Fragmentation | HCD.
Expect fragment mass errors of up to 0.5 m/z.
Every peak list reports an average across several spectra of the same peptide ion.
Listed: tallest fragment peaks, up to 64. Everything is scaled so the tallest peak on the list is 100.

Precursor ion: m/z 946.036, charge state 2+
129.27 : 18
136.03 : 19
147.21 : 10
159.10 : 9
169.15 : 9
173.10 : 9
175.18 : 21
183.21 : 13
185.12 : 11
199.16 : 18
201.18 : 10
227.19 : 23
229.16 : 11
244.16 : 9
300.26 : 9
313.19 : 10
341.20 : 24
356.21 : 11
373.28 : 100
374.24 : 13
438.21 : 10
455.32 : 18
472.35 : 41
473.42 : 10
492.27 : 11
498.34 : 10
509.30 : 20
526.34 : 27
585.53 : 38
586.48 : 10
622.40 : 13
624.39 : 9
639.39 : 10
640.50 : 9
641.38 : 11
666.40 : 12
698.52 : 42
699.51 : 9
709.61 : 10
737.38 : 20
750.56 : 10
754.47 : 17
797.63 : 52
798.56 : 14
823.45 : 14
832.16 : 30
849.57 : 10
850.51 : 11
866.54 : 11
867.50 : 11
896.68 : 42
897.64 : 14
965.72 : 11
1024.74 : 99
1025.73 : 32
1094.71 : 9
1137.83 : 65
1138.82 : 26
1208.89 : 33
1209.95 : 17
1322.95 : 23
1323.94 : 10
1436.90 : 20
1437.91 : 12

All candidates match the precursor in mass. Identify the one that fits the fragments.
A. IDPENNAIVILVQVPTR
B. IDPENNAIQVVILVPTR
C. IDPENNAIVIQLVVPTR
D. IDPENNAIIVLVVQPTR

Pick B, IDPENNAIQVVILVPTR. For the b and y ions, the match counts are 14 for A, 18 for B, 13 for C and 13 for D.

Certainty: 99%
Peak annotations: 373.28 y3+, 1024.74 y9+, 1137.83 y10+, 797.63 y7+, 698.52 y6+, 896.68 y8+, 472.35 y4+, 585.53 y5+, 1208.89 y11+, 1025.73 y9+ iso1, 832.16 y15++, 1138.82 y10+ iso1, 1322.95 y12+, 175.18 y1+, 737.38 b7-NH3+, 1436.90 y13+, 455.32 b4+, 754.47 b7+, 1209.95 y11+ iso1, 897.64 y8+ iso1, 798.56 y7+ iso1, 374.24 y3+ iso1, 1437.91 y13+ iso1, 666.40 b6-NH3+, 229.16 b2+, 867.50 b8+, 356.21 y3-NH3+, 850.51 b8-NH3+, 1323.94 y12+ iso1, 849.57 b8-H2O+, 586.48 y5+ iso1, 201.18 a2+, 473.42 y4+ iso1, 699.51 y6+ iso1, 1094.71 b10+